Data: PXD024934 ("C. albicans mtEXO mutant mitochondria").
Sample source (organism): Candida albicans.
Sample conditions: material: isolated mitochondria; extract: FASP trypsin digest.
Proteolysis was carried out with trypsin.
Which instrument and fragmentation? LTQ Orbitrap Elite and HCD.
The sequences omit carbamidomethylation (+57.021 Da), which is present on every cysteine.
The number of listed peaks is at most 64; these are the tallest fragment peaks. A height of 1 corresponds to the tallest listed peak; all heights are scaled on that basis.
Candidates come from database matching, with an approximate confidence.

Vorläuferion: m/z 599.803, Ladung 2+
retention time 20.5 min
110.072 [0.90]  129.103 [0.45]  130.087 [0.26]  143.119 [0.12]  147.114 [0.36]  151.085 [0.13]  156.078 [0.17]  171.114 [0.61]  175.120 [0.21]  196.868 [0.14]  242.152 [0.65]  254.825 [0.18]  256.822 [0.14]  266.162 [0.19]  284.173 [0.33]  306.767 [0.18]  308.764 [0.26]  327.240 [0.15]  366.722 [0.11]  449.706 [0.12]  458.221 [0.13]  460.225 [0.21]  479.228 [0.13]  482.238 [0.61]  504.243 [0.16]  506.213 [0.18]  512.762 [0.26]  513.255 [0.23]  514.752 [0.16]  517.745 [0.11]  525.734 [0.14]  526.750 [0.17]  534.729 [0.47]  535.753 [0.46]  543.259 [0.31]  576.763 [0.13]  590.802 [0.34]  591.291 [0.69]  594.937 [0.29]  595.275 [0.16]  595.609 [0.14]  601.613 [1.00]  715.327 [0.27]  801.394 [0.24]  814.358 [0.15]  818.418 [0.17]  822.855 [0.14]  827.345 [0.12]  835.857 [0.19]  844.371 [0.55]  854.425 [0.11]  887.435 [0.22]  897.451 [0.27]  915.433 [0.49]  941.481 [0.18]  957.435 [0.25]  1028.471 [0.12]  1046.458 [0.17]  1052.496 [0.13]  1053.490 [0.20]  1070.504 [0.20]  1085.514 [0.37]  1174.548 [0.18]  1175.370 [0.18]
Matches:
#1 IGAIEASHNHK and a sodium ion in place of a proton (+21.982 Da), position not fixed by the fragments [good]
Taxon: Candida albicans
Peak identities:
110.072 [0.90][imm. H]  129.103 [0.45][y1-H2O]  130.087 [0.26][y1-NH3]  143.119 [0.12][a2]  147.114 [0.36][y1]  151.085 [0.13][none]  156.078 [0.17][none]  171.114 [0.61][b2]  175.120 [0.21][none]  196.868 [0.14][none]  242.152 [0.65][b3]  254.825 [0.18][none]  256.822 [0.14][none]  266.162 [0.19][y2-H2O]  284.173 [0.33][y2]  306.767 [0.18][none]  308.764 [0.26][none]  327.240 [0.15][none]  366.722 [0.11][none]  449.706 [0.12][b9-NH3^2+]  458.221 [0.13][b9^2+]  460.225 [0.21][none]  479.228 [0.13][y8^2+]  482.238 [0.61][none]  504.243 [0.16][none]  506.213 [0.18][none]  512.762 [0.26][none]  513.255 [0.23][none]  514.752 [0.16][y9^2+]  517.745 [0.11][b10-H2O^2+]  525.734 [0.14][none]  526.750 [0.17][b10^2+]  534.729 [0.47][none]  535.753 [0.46][none]  543.259 [0.31][y10^2+]  576.763 [0.13][none]  590.802 [0.34][precursor-H2O^2+]  591.291 [0.69][precursor-NH3^2+]  594.937 [0.29][none]  595.275 [0.16][none]  595.609 [0.14][none]  601.613 [1.00][none]  715.327 [0.27][none]  801.394 [0.24][b8]  814.358 [0.15][none]  818.418 [0.17][none]  822.855 [0.14][none]  827.345 [0.12][y7-NH3]  835.857 [0.19][none]  844.371 [0.55][y7]  854.425 [0.11][none]  887.435 [0.22][a9]  897.451 [0.27][none]  915.433 [0.49][b9]  941.481 [0.18][none]  957.435 [0.25][none]  1028.471 [0.12][none]  1046.458 [0.17][none]  1052.496 [0.13][b10]  1053.490 [0.20][none]  1070.504 [0.20][none]  1085.514 [0.37][y10]  1174.548 [0.18][none]  1175.370 [0.18][none]